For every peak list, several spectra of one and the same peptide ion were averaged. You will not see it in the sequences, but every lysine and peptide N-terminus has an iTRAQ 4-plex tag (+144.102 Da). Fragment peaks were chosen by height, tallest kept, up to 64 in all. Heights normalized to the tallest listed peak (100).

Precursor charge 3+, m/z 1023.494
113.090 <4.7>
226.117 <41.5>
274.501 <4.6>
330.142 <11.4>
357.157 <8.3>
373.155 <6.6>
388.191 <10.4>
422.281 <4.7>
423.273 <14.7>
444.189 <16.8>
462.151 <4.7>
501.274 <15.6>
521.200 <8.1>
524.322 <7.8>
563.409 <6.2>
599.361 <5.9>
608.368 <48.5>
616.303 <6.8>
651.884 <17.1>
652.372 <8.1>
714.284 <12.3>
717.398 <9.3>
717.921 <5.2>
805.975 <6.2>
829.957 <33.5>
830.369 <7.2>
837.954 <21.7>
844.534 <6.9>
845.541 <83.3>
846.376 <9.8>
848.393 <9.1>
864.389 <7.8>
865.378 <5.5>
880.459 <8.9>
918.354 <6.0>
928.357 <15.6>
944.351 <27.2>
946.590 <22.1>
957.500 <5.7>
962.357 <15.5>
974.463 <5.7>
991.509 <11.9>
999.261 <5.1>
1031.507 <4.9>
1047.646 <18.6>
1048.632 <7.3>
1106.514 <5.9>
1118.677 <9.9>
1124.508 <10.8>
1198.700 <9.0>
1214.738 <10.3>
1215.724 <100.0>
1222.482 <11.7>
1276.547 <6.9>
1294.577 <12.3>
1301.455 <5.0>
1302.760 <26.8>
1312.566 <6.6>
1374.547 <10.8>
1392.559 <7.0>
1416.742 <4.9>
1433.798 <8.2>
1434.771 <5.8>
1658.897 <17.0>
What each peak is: 563.41 [y2+ +KK], 845.54 [y5+ +PAN], 423.27 [y5++], 946.59 [y6+ +T], 1047.65 [y7+ +T], 524.32 [y7++], 1118.68 [y8+ +A], 1215.72 [y9+ +P], 608.37 [y9++], 1302.76 [y10+ +S], 651.88 [y10++], 1433.80 [y11+ +M], 717.40 [y11++], 1658.90 [y13+ +PQ], 829.96 [y13++], 714.28 [b5+], 962.36 [b7+ +M[Oxidation]T], 1222.48 [b9+ +PY], 1198.70 [y9-NH3+], 599.36 [y9-H2O++], 388.19 [b3-H3PO4+], 501.27 [b4-H3PO4+], 616.30 [b5-H3PO4+], 864.39 [b7-H3PO4+], 944.35 [b7-H2O+], 1124.51 [b9-H3PO4+], 1312.57 [b11-H3PO4+], 1392.56 [b11-H2O+], 226.12 [int(PQ)], 357.16 [int(PQM)], 444.19 [int(PQMS)], 865.38 [b7-H3PO4+ isotope], 1048.63 [y7+ isotope]
Assignment: S[Phospho]SSLDM[Oxidation]TPYSTPQMSPATTPANKK
P(correct): 35%
Other possibilities: SSS[Phospho]LDM[Oxidation]TPYSTPQMSPATTPANKK (confidence 35%); SS[Phospho]SLDM[Oxidation]TPYSTPQMSPATTPANKK (confidence 30%)
The peaks do not settle the modification site.
Protein match: GTPase-activating protein and VPS9 domain-containing protein 1 (Gapvd1, Q6PAR5)
Location: 452-475

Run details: Species: Mus musculus. Fragment ions were generated by HCD.